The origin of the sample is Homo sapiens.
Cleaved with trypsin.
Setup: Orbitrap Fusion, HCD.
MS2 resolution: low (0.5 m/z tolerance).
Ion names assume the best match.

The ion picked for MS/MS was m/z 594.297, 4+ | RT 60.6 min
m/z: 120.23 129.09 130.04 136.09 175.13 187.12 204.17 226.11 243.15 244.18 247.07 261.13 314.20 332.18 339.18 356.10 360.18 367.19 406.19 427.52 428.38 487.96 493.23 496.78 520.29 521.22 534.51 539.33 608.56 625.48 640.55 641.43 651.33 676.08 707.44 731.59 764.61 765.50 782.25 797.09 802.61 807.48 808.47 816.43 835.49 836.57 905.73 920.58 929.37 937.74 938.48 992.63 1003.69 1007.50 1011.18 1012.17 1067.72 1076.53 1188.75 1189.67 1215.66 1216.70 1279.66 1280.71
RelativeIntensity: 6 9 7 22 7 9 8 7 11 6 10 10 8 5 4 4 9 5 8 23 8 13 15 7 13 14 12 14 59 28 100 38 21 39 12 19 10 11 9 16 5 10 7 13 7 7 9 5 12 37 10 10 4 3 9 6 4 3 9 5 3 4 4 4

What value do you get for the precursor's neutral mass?
The calculation (m/z − 1.00728) × 4 returns 2373.159 Da.

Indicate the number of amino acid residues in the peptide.
Number of residues: 19.

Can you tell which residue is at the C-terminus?
Lysine, symbol K.

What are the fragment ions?
120.23 Imm-F, 129.09 y1-H2O, 136.09 Imm-Y, 187.12 y2-NH3, 204.17 y2, 367.19 y3, 427.52 y10+++, 534.51 y8++, 539.33 b9-H2O++ or b4-NH3, 640.55 y10++, 651.33 b5-H2O, 676.08 y11++, 765.50 b6-NH3, 782.25 b6, 797.09 y13++, 807.48 y6, 920.58 y7, 1007.50 b8-NH3, 1067.72 y8, 1279.66 y10, 1280.71 y10 M+1

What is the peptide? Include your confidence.
QYYTLLNQAPDM(ox)LHRFYGK
Posterior probability: 99%

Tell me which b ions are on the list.
b6.